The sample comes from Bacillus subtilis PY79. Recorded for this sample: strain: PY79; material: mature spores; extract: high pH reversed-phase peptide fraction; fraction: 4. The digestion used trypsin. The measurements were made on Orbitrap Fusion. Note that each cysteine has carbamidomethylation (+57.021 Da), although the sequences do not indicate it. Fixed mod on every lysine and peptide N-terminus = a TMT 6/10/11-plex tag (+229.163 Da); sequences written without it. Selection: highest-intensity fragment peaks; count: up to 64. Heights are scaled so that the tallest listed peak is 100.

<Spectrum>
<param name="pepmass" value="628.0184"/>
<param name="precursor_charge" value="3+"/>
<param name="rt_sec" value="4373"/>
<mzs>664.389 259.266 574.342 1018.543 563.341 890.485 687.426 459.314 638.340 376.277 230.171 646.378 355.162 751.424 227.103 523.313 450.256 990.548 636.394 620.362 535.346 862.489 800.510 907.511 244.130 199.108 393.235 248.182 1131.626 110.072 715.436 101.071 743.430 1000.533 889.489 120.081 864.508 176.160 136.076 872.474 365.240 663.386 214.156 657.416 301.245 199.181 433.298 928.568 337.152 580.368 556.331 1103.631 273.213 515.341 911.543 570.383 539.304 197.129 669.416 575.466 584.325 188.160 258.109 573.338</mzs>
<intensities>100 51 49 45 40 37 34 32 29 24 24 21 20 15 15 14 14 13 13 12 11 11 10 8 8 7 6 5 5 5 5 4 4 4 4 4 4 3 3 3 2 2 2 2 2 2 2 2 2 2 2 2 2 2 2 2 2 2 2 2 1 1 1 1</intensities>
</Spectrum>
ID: YGLTPEQIIDM[Oxidation]K
Probability correct: 0.99
Other possibilities: none
Modifications: oxidation on M11 | Elemental formula: C79[13C]8H142N16[15N]2O25S | Calculated monoisotopic mass: 1881.0323 Da | Intensity explained: 81% | Backbone bonds with an ion: 10 of 11 | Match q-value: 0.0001 | Protein: DNA polymerase I (polA, O34996) | Order not fixed by the main ion series: P5-E6
Peak annotations:
101.071 imm Q
136.076 imm Y
199.108 internal TP
227.103 internal PE
230.171 cleaved tag
258.109 internal EQ
337.152 internal PEQ-H2O
355.162 internal PEQ
365.240 a1
376.277 y1
393.235 b1
450.256 b2
459.314 y2-CH4SO
523.313 y2
535.346 a3
563.341 b3
574.342 y3-CH4SO
636.394 a4
638.340 y3
646.378 b4-H2O
664.389 b4
687.426 y4-CH4SO
743.430 b5-H2O
751.424 y4
800.510 y5-CH4SO
862.489 a6
864.508 y5
872.474 b6-H2O
890.485 b6
928.568 y6-CH4SO
990.548 a7
1000.533 b7-H2O
1018.543 b7
1103.631 a8
1131.626 b8